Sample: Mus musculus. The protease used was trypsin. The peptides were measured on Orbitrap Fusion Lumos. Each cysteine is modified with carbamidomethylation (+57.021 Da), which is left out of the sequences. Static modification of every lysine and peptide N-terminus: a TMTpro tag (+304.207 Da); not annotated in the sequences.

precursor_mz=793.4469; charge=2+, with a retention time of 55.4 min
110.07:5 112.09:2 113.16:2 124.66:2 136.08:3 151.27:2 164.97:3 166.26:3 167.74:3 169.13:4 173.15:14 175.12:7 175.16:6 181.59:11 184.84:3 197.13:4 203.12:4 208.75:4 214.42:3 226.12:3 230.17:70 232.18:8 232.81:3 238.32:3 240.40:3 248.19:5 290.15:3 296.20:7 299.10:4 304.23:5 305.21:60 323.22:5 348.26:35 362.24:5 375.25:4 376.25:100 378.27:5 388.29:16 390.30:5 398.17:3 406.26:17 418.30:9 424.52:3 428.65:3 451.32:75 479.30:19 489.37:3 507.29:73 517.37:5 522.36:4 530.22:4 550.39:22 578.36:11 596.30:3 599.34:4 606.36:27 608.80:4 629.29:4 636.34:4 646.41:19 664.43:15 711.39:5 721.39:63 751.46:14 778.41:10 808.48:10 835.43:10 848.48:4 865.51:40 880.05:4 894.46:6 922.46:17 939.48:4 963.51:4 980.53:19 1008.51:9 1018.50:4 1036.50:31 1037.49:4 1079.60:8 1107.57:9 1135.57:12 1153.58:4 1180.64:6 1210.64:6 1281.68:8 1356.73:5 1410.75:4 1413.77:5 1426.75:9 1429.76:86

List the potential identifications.
AMVDGGSNVK (prob. 0.99)

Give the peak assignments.
ion	m/z
y1	451.32
y2	550.39
y3	664.43
y4	751.46
y5	808.48
y6	865.51
y7	980.53
y8	1079.60
y9	1210.64
b1	376.25
b2	507.29
b3	606.36
b4	721.39
b5	778.41
b6	835.43
b7	922.46
b8	1036.50
b9	1135.57
y6-NH3	848.48
y7-NH3	963.51
b8-H2O	1018.50
a1	348.26
a2	479.30
a3	578.36
a7	894.46
a8	1008.51
a9	1107.57
whole tag	305.21

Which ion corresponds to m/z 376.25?
Identity of m/z 376.25: b1 - the first residue (A), charge 1+.